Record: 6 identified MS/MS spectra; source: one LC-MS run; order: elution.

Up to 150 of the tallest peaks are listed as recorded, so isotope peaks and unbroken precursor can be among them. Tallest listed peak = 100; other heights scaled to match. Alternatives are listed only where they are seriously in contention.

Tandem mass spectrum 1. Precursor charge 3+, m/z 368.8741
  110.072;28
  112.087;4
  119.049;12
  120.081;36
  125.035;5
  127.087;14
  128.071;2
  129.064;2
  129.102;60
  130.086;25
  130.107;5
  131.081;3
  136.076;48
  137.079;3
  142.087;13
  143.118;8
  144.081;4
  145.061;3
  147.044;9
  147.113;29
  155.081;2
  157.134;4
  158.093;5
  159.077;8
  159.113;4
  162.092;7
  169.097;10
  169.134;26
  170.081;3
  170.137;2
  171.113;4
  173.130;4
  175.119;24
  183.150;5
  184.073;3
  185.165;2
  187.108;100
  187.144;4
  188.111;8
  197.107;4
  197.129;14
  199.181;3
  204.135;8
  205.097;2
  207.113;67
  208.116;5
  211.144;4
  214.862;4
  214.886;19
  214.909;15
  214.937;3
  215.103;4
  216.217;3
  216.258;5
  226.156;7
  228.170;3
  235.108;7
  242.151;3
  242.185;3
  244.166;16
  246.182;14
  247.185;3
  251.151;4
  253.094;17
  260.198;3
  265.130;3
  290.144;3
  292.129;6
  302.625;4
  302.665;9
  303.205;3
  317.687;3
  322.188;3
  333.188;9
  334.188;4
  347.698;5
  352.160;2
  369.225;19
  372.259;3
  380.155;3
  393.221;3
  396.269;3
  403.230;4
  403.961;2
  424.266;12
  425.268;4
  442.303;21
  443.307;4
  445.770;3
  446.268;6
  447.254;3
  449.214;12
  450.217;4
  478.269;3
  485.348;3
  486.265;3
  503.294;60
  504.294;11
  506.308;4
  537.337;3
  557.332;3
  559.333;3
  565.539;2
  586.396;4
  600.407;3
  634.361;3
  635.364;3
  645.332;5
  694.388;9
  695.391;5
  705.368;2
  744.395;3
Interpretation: DVPVHDPVVK
Reliability: confident
Error: +2.7 ppm; Species: Brachypodium distachyon; Precursor neutral mass: 1103.600 Da
Assignments: 110.072 H immonium, 129.102 y1-H2O+, 130.086 y1-NH3+, 130.107 y1-H2O+ isotope, 147.113 y1+, 173.130 y3++, 187.108 a2+, 188.111 a2+ isotope, 215.103 b2+, 228.170 y2-H2O+, 246.182 y2+, 247.185 y2+ isotope, 334.188 internal-PVH, 347.698 y6++, 352.160 internal-VHD, 442.303 y4+, 443.307 y4+ isotope, 449.214 internal-PVHD, 450.217 internal-PVHD isotope, 557.332 y5+, 645.332 internal-PVHDPV, 694.388 y6+, 695.391 y6+ isotope

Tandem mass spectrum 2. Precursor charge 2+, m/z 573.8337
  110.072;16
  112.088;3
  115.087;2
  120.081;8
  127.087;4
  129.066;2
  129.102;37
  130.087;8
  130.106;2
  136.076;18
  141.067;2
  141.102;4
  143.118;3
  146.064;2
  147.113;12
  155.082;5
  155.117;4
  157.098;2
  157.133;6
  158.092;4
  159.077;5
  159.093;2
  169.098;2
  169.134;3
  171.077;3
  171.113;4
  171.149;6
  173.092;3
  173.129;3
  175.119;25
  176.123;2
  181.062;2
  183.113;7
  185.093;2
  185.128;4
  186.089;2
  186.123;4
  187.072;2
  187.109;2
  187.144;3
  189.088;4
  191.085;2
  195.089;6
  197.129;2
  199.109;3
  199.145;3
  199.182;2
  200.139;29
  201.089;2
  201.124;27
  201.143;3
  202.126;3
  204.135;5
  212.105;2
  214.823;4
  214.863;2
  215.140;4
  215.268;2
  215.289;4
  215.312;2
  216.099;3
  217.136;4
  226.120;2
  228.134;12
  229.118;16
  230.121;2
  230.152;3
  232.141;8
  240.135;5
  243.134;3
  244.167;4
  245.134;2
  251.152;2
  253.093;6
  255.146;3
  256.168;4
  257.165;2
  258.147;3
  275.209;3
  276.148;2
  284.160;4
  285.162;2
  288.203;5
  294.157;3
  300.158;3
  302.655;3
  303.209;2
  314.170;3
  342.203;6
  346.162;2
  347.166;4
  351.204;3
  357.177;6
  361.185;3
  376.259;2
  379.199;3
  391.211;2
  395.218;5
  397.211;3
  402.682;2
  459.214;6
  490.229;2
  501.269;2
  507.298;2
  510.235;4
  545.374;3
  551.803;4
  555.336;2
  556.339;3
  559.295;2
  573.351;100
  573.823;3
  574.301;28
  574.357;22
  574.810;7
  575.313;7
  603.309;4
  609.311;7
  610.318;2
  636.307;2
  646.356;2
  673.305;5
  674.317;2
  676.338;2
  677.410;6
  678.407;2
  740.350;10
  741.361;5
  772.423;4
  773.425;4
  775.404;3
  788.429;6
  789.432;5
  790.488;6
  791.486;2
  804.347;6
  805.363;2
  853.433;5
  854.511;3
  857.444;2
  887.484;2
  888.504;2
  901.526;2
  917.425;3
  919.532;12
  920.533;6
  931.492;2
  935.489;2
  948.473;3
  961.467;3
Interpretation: NIEIAVMTKK
Reliability: confident
Error: +4.4 ppm; Species: Brachypodium distachyon; Precursor neutral mass: 1145.653 Da
Assignments: 129.102 y1-H2O+, 130.087 y1-NH3+, 130.106 y1-H2O+ isotope, 147.113 y1+, 200.139 a2+, 201.143 a2+ isotope, 228.134 b2+, 275.209 y2+, 357.177 b3+, 376.259 y3+, 507.298 y4+, 677.410 y6+, 678.407 y6+ isotope, 790.488 y7+, 791.486 y7+ isotope, 901.526 y8-H2O+, 919.532 y8+, 920.533 y8+ isotope

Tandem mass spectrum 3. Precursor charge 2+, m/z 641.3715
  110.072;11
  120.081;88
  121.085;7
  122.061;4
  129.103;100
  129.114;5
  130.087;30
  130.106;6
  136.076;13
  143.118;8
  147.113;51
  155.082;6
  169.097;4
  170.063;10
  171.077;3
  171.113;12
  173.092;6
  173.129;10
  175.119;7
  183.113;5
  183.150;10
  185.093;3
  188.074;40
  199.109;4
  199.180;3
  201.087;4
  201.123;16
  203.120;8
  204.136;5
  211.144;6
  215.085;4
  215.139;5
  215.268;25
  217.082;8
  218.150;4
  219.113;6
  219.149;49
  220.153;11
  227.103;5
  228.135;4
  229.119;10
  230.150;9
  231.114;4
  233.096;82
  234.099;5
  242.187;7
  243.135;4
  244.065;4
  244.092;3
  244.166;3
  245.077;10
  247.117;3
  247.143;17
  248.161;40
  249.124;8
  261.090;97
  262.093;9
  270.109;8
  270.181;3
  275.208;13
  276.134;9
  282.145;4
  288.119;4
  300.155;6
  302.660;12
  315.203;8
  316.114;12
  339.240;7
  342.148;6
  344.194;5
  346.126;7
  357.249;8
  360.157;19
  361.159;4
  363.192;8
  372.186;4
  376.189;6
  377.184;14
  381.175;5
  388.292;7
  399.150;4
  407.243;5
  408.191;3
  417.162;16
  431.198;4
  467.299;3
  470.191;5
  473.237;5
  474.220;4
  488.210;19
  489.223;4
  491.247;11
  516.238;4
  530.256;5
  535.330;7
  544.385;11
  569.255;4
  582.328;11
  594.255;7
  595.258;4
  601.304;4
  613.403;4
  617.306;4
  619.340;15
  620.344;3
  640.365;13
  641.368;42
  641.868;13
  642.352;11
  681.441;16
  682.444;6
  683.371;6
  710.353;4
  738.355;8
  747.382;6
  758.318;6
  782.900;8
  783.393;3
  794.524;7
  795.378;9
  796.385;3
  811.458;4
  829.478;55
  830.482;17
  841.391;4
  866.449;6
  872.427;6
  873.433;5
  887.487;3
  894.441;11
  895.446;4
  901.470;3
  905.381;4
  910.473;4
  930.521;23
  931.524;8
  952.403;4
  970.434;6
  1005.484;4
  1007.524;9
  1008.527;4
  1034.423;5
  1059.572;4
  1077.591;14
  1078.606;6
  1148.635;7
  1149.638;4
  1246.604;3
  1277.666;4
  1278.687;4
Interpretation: [-17.0265]-QTFQLHGVLKK
Reliability: confident
Error: +3.4 ppm; Species: Brachypodium distachyon; Precursor neutral mass: 1280.728 Da
Assignments: 110.072 H immonium, 120.081 F immonium, 121.085 F immonium isotope, 129.103 y1-H2O+, 130.087 y1-NH3+, 130.106 y1-H2O+ isotope, 147.113 y1+, 185.093 a2+, 270.181 internal-GVL, 275.208 y2+, 342.148 b3-H2O+, 360.157 b3+, 361.159 b3+ isotope, 377.184 internal-TFQ, 388.292 y3+, 407.243 internal-LHGV, 488.210 b4+, 535.330 y9++, 544.385 y5+, 601.304 b5+, 641.368 precursor++, 641.868 precursor++ isotope, 681.441 y6+, 682.444 y6+ isotope, 738.355 b6+, 794.524 y7+, 795.378 b7+, 796.385 b7+ isotope, 866.449 a8+, 894.441 b8+, 895.446 b8+ isotope, 1007.524 b9+, 1008.527 b9+ isotope
Another precursor seems to contribute: MEVATDEAFTPIKQDTK, charge 3, m/z 641.99; its peaks: 248.161 y2+, 261.090 b2+, 431.198 b4+, 491.247 y4+, 619.340 y5+, 829.478 y7+, 930.521 y8+, 1077.591 y9+, 1148.635 y10+

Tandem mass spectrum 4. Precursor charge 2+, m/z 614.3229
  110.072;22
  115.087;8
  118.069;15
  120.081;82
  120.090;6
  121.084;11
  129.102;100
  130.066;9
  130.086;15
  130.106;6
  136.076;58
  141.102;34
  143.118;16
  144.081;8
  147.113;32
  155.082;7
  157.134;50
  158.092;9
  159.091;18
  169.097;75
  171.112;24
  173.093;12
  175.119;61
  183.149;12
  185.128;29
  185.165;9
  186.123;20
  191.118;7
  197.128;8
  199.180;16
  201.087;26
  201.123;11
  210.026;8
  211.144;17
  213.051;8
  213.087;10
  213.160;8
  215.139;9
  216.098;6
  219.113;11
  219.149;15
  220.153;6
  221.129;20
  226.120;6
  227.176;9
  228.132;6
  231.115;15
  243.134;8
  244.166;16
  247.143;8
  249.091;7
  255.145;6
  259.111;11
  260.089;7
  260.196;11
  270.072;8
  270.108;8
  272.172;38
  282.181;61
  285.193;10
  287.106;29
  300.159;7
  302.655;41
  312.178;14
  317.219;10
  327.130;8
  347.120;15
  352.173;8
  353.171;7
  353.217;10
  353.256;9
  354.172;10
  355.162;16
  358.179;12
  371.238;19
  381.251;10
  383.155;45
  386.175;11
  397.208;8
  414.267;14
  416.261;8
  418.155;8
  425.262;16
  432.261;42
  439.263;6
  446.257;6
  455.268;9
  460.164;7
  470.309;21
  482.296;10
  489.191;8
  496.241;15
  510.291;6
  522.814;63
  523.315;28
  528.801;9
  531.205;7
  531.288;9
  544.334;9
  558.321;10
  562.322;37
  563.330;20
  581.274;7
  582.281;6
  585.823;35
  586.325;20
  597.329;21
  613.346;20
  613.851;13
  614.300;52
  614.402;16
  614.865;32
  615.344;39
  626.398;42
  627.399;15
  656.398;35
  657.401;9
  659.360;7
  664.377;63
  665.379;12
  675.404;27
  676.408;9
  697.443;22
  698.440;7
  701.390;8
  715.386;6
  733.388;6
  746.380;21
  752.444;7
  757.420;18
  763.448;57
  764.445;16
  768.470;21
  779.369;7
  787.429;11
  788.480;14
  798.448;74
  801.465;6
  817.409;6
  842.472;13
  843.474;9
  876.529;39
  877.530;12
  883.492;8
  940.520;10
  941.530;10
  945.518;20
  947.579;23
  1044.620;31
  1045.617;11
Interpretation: [+42.0106]-ASSGDAAGVVVPR
Reliability: probable
Error: +4.7 ppm; Species: Brachypodium distachyon; Precursor neutral mass: 1226.631 Da
Assignments: 158.092 y1-NH3+, 173.093 a2+, 175.119 y1+, 201.087 b2+, 255.145 y2-NH3+, 270.108 b3-H2O+, 272.172 y2+, 327.130 b4-H2O+, 371.238 y3+, 460.164 b5+, 470.309 y4+, 531.205 b6+, 626.398 y6+, 627.399 y6+ isotope, 768.470 y8+, 883.492 y9+, 940.520 y10+, 941.530 y10+ isotope

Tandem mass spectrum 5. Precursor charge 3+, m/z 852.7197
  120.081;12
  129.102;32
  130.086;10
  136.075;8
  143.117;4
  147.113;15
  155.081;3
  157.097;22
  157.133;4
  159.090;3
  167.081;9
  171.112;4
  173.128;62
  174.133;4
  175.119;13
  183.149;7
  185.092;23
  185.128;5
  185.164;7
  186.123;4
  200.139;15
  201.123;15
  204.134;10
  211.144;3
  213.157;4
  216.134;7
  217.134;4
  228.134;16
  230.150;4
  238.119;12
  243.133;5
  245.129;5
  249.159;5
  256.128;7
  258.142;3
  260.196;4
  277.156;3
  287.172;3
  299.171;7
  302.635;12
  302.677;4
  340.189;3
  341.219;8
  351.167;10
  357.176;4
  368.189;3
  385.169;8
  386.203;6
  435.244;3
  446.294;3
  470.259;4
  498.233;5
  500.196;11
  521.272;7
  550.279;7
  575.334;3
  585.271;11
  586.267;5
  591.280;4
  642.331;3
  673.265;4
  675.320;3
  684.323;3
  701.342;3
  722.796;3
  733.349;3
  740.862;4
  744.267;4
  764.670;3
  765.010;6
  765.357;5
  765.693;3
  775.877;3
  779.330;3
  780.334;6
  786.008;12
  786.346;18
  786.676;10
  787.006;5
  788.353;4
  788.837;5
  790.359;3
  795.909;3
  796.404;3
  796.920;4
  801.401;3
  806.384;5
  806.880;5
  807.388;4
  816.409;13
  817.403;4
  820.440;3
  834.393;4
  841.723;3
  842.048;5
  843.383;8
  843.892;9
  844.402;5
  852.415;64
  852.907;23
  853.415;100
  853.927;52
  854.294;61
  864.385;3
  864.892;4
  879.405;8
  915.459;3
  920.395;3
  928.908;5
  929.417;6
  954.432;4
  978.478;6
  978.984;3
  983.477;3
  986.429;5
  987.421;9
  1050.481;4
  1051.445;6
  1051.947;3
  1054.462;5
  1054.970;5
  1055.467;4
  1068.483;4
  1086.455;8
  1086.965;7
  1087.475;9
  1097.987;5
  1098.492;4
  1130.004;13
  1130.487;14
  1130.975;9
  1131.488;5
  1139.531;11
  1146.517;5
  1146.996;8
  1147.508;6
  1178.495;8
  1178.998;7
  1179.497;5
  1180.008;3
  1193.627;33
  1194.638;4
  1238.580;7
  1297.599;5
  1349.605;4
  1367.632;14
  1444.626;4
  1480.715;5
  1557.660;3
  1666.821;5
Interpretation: SIPSAEDEDFNYRFNSVSFM[+15.9949]GK
Reliability: probable
Error: +3.8 ppm; Species: Brachypodium distachyon; Precursor neutral mass: 2555.137 Da
Assignments: 120.081 F immonium, 129.102 y1-H2O+, 130.086 y1-NH3+, 136.075 Y immonium, 147.113 y1+, 173.128 a2+, 174.133 a2+ isotope, 186.123 y2-H2O+, 201.123 b2+, 204.134 y2+, 238.119 internal-PSA-H2O, 256.128 internal-PSA, 351.167 y3+, 385.169 internal-PSAE, 498.233 y4+, 500.196 internal-PSAED, 521.272 y5-CH4SO+, 585.271 y5+, 586.267 y10-NH3++, 684.323 y6+, 701.342 y12-CH4SO++, 733.349 y12++, 786.008 y20+++, 786.346 y20+++ isotope, 786.676 y20+++ 2nd isotope, 787.006 y20+++ 3rd isotope, 864.385 y14++, 864.892 y14++ isotope, 920.395 y15-NH3++, 928.908 y15++, 929.417 y15++ isotope, 986.429 b17++, 1054.462 y18-CH4SO++, 1054.970 y18-CH4SO++ isotope, 1055.467 y18-CH4SO++ 2nd isotope, 1086.455 y18++, 1086.965 y18++ isotope, 1087.475 y18++ 2nd isotope, 1130.004 y19++, 1178.495 y20++, 1178.998 y20++ isotope, 1179.497 y20++ 2nd isotope, 1180.008 y20++ 3rd isotope

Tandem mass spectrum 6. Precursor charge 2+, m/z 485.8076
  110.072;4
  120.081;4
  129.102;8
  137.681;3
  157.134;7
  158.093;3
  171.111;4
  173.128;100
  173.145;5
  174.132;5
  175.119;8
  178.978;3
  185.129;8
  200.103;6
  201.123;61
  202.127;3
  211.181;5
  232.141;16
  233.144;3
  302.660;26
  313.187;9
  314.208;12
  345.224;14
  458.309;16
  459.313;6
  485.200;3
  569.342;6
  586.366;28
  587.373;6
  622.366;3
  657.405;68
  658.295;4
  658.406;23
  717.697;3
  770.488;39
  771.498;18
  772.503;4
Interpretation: SLIAQILGR
Reliability: confident
Error: +3.6 ppm; Precursor neutral mass: 969.601 Da
Assignments: 157.134 internal-IA-CO, 158.093 y1-NH3+, 171.111 internal-LG, 173.128 a2+, 174.132 a2+ isotope, 175.119 y1+, 185.129 internal-IA, 200.103 internal-AQ, 201.123 b2+, 202.127 b2+ isotope, 232.141 y2+, 233.144 y2+ isotope, 313.187 internal-IAQ, 314.208 b3+, 345.224 y3+, 458.309 y4+, 459.313 y4+ isotope, 569.342 y5-NH3+, 586.366 y5+, 587.373 y5+ isotope, 657.405 y6+, 658.406 y6+ isotope, 770.488 y7+, 771.498 y7+ isotope, 772.503 y7+ 2nd isotope

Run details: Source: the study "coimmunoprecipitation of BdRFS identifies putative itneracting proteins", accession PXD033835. Material from Brachypodium distachyon was analysed. Experimental condition: material: leaf; health: healthy; extract: co-immunoprecipitation eluate, in-gel trypsin digest. The protease used was trypsin. How were the spectra acquired? On Q Exactive HF, using HCD.